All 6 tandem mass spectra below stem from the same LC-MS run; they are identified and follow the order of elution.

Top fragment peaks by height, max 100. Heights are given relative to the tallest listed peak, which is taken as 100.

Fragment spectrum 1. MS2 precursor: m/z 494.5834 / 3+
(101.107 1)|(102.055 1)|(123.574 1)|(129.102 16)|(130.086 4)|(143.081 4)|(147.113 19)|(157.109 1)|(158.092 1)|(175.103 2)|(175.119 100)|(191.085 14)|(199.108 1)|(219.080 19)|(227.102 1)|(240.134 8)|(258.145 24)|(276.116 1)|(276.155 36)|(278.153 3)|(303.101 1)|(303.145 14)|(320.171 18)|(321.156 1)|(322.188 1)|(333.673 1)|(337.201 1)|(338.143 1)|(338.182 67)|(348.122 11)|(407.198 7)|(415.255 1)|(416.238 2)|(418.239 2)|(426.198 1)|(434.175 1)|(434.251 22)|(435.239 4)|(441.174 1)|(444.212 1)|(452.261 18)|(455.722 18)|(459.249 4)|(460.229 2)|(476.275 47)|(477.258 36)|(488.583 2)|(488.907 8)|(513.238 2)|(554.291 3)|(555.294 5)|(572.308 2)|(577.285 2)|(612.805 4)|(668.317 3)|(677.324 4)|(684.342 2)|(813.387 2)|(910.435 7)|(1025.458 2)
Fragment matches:
ion	m/z
y1 +R	175.119
y3 +KD	418.239
y4 +H	555.294
y4++	278.153
y5 +E	684.342
y6 +E	813.387
y6++	407.198
y7 +P	910.435
y7++	455.722
y8 +D	1025.458
y8++	513.238
y9++ +K	577.285
y10++ +A	612.805
y11++ +E	677.324
b2 +KE	258.145
b5 +AKD	572.308
y1-H2O	157.109
y1-NH3	158.092
y5-H2O++	333.673
y11-H2O++	668.317
b2-H2O	240.134
b5-H2O	554.291
a1	101.107
parent-H2O+++	488.583
parent-NH3+++	488.907
internal-EAKD	444.212
imm. E	102.055
Suggested sequence: KEAKDPEEHKDR
Estimated confidence: 99%
Precursor error: +0.9 ppm
Protein: Uncharacterized protein (Amuc_0464, B2UNJ0)
Position in protein: 188-199
Protein's organism: Akkermansia muciniphila

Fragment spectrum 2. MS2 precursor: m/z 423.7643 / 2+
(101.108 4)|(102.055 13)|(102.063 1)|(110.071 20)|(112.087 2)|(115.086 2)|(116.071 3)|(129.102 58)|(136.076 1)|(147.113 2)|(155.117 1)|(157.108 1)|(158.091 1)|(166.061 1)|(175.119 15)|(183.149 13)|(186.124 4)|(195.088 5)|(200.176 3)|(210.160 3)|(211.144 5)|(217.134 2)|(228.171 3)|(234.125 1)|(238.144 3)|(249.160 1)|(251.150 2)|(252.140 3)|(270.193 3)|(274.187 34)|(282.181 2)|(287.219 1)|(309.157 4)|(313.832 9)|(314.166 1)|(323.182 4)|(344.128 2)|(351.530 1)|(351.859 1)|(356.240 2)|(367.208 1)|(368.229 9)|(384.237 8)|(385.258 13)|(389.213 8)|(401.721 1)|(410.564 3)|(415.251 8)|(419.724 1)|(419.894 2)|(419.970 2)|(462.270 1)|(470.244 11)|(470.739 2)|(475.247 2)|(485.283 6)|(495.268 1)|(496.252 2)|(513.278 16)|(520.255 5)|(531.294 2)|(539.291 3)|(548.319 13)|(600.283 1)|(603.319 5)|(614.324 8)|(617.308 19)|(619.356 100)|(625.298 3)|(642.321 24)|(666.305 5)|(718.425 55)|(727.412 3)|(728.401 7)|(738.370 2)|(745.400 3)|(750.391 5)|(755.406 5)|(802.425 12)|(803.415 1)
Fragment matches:
ion	m/z
y1 +R	175.119
y3 +PI	385.258
y4 +Y	548.319
y5 +A	619.356
y6 +V	718.425
b2 +KV	228.171
b4 +AY	462.270
y1-H2O	157.108
y1-NH3	158.091
y3-NH3	368.229
y4-NH3	531.294
b2-H2O	210.160
b2-NH3	211.144
b3-NH3	282.181
a1	101.108
a2	200.176
parent-NH3++	415.251
imm. R-NH3	112.087
imm. Y	136.076
Suggested sequence: KVAYPIR
Estimated confidence: 99%
Precursor error: +2.0 ppm
Protein: Acetolactate synthase (Amuc_1650, B2UM25)
Position in protein: 325-331
Protein's organism: Akkermansia muciniphila
Likely co-fragmented peptide: RLNEEIHGKPMDVR (4+, m/z 424.23): b2 270.193, y2 274.187, b3 384.237, y3 389.213, b4 513.278, y4 520.255, y5 617.308, b5 642.321, y6 745.400, b6 755.406, y7 802.425

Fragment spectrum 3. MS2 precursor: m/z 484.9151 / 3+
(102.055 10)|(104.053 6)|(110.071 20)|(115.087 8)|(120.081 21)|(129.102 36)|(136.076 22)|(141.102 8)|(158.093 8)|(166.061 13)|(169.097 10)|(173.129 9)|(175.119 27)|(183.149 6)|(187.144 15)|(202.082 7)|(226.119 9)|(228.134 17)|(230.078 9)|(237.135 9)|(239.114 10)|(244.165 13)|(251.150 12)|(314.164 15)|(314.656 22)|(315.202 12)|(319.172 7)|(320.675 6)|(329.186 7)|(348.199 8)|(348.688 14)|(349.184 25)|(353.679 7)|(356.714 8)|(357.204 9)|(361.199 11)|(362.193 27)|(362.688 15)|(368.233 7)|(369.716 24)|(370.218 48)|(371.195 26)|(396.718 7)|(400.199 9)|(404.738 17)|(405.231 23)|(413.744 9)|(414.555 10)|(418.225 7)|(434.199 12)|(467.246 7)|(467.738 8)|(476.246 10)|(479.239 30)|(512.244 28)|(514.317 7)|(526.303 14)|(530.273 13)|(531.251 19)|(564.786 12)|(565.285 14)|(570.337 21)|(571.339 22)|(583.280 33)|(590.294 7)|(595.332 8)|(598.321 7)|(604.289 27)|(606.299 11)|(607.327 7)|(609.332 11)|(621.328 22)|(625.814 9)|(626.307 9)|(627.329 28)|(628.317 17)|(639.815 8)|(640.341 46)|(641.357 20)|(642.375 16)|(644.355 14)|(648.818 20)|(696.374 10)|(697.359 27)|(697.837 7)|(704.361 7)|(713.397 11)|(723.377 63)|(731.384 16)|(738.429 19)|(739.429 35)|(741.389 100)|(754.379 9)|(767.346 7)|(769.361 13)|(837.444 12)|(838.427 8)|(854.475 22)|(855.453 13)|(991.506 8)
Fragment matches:
ion	m/z
y1 +R	175.119
y6	604.289
y11++	648.818
b3 +RNF	418.225
b4 +F	565.285
b5++ +R	361.199
b11++	639.815
y1-NH3	158.093
y10-NH3++	583.280
b5-NH3	704.361
parent-NH3+++	479.239
imm. F	120.081
Suggested sequence: RNFFRQPCGTAR
Estimated confidence: 90%
Precursor error: +2.1 ppm
Protein: beta-N-acetylhexosaminidase (Amuc_1924, B2UNM1)
Position in protein: 349-360
Protein's organism: Akkermansia muciniphila

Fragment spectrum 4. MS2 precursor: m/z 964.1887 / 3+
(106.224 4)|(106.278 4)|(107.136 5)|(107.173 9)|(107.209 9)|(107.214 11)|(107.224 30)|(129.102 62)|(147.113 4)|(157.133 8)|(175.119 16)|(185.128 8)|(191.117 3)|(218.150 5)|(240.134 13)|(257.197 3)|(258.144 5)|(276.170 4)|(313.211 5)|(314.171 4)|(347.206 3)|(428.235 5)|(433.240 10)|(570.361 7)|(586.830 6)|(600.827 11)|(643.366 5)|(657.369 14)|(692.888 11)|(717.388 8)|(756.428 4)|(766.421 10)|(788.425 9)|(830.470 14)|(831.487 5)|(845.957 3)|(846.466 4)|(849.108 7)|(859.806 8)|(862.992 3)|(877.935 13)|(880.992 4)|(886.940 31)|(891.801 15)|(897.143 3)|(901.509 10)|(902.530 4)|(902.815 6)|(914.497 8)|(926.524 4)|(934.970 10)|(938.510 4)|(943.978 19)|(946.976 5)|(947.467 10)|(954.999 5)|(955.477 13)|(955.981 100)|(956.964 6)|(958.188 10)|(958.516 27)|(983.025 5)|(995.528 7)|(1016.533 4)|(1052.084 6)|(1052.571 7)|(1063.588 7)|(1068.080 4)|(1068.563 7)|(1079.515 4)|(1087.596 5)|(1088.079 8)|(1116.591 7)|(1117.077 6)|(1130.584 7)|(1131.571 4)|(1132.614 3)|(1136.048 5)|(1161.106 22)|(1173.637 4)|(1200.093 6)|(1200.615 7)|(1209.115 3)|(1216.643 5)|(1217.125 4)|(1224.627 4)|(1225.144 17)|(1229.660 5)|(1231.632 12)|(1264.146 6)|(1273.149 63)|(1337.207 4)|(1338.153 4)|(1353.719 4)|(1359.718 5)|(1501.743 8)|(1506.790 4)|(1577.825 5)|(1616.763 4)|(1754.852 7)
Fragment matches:
ion	m/z
y1 +K	147.113
y2 +A	218.150
y4 +SQ	433.240
y7 +GNI	717.388
y8 +A	788.425
y9 +I	901.509
y10 +D	1016.533
y11 +N	1130.584
y12 +T	1231.632
y13 +K	1359.718
y14 +F	1506.790
y15 +A	1577.825
y16++ +I	845.957
y18++ +HH	983.025
y20++ +GI	1068.080
y22++ +GE	1161.106
y23++ +K	1225.144
y24+++ +K	859.806
y25++ +E	1353.719
y25+++	902.815
b2 +AI	185.128
b3 +E	314.171
b5 +KK	570.361
b7 +GE	756.428
b9 +GI	926.524
b10 +H	1063.588
b11++ +H	600.827
b12++ +I	657.369
b13++ +A	692.888
b14++ +F	766.421
b15++ +K	830.470
b16++ +T	880.992
b18++ +ND	995.528
b20++ +IA	1087.596
b23++ +GNI	1229.660
b25++ +SQ	1337.207
y1-H2O	129.102
y23-NH3++	1216.643
a2	157.133
parent-H2O+++	958.188
parent-NH3+++	958.516
internal-AFK	347.206
y16++ isotope	846.466
Suggested sequence: AIEKKGEGIHHIAFKTNDIAGNISQAK
Estimated confidence: 99%
Precursor error: -0.6 ppm
Protein: Methylmalonyl-CoA epimerase (Amuc_0200, B2UM95)
Position in protein: 68-94
Protein's organism: Akkermansia muciniphila
Likely co-fragmented peptide: RRDWSGVNAQGVEVAER (2+, m/z 964.99): y1 175.119, b2 313.211, b3 428.235, y14 1501.743, y15 1616.763, b16 1754.852

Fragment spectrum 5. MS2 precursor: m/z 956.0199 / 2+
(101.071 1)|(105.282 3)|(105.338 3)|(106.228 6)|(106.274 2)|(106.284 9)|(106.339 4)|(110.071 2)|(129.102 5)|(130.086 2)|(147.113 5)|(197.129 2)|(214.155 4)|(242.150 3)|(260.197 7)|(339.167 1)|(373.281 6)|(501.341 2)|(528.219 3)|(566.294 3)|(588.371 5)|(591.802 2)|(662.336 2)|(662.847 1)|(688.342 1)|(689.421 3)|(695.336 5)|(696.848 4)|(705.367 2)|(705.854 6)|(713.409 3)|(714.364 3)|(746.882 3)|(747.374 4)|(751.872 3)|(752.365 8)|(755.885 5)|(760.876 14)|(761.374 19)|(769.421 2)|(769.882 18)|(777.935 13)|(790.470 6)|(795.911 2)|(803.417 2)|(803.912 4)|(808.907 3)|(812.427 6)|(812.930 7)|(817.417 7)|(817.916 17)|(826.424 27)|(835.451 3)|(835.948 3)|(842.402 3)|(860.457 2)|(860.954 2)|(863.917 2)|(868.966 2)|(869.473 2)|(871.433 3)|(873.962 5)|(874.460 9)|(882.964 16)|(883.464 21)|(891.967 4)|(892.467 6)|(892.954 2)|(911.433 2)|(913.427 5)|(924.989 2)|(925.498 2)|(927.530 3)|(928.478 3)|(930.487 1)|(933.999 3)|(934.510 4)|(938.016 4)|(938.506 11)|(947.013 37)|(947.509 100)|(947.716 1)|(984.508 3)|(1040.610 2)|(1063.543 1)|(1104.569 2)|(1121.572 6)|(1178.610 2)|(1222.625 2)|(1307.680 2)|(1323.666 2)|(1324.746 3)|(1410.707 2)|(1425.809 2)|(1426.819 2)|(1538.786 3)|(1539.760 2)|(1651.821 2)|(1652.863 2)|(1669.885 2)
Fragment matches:
ion	m/z
y1 +K	147.113
y2 +L	260.197
y3 +L	373.281
y4 +Q	501.341
y5 +S	588.371
y6 +T	689.421
y7 +T	790.470
y8 +H	927.530
y9 +L	1040.610
y13	1425.809
y13++	713.409
y14++ +E	777.935
y15 +D	1669.885
y15++	835.451
b2 +QL	242.150
b8	871.433
b9 +L	984.508
b10 +H	1121.572
b11 +T	1222.625
b12 +T	1323.666
b12++	662.336
b13 +S	1410.707
b13++	705.854
b14++ +Q	769.882
b15 +L	1651.821
b15++	826.424
b16++ +L	882.964
y1-H2O	129.102
y1-NH3	130.086
y14-NH3++	769.421
y15-NH3	1652.863
y16-NH3++	883.464
b3-H2O	339.167
b13-H2O++	696.848
b14-H2O++	760.876
b14-NH3++	761.374
b15-H2O++	817.417
b15-NH3++	817.916
b16-H2O++	873.962
b16-NH3++	874.460
a1	101.071
a2	214.155
parent-H2O++	947.013
parent-NH3++	947.509
imm. H	110.071
y15++ isotope	835.948
y13 isotope	1426.819
Suggested sequence: QLDETGARLHTTSQLLK
Estimated confidence: 99%
Precursor error: +1.6 ppm
Protein: Protein translocase subunit SecA (secA, B2UPV6)
Position in protein: 472-488
Protein's organism: Akkermansia muciniphila

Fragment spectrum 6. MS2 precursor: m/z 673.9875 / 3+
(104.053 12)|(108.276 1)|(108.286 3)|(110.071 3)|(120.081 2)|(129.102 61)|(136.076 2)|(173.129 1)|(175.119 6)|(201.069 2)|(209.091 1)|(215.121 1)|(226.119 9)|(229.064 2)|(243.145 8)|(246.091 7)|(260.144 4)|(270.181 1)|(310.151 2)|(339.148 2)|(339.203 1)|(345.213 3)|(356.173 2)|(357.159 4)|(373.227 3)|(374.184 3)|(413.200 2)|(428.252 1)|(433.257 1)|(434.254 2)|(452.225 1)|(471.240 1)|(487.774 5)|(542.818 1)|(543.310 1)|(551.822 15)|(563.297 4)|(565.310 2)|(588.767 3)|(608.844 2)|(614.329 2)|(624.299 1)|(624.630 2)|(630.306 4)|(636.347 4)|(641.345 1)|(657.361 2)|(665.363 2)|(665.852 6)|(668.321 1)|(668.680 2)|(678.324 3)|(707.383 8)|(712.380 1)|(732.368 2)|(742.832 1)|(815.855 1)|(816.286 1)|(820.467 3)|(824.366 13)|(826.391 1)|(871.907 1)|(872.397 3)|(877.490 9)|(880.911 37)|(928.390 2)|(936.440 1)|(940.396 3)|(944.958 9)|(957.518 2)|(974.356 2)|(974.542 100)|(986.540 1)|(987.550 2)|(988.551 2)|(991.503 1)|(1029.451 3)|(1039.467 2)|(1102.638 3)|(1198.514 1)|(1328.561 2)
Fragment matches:
ion	m/z
y1 +R	175.119
y3 +MK	434.254
y4 +E	563.297
y5 +D	678.324
y6++ +F	413.200
y8 +TC	1029.451
y11 +PSD	1328.561
y12++ +R	742.832
y13++ +Y	824.366
y14++ +I	880.911
y15++ +K	944.958
y15+++	630.306
b2 +MK	260.144
b3 +I	373.227
b8	991.503
y13-NH3++	815.855
y14-H2O++	871.907
y14-NH3++	872.397
y15-NH3++	936.440
internal-IYR	433.257
imm. M	104.053
imm. F	120.081
imm. Y	136.076
Suggested sequence: MKIYRPSDTCFDEMKR
Estimated confidence: 99%
Precursor error: +1.5 ppm
Protein: Histidinol dehydrogenase (Amuc_1714, B2UMH6)
Position in protein: 1-16
Protein's organism: Akkermansia muciniphila
Likely co-fragmented peptide: MNKPGLAALNYR (2+, m/z 674.36): b2 246.091, b3 374.184, y3 452.225, b4 471.240, y4 565.310, y5 636.347, b6 641.345, y6 707.383, b7 712.380, y7 820.467, y8 877.490, y9 974.542, y10 1102.638

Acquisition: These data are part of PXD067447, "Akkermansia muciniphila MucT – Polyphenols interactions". Taxonomy: Akkermansia muciniphila ATCC BAA-835. Sample details: strain: MucT (ATCC BAA-835); material: cells; medium: basal medium; treatment: vehicle control; time: 21 h. Peptides were generated by digestion with trypsin. Acquisition details: instrument Orbitrap Exploris 480, fragmentation HCD.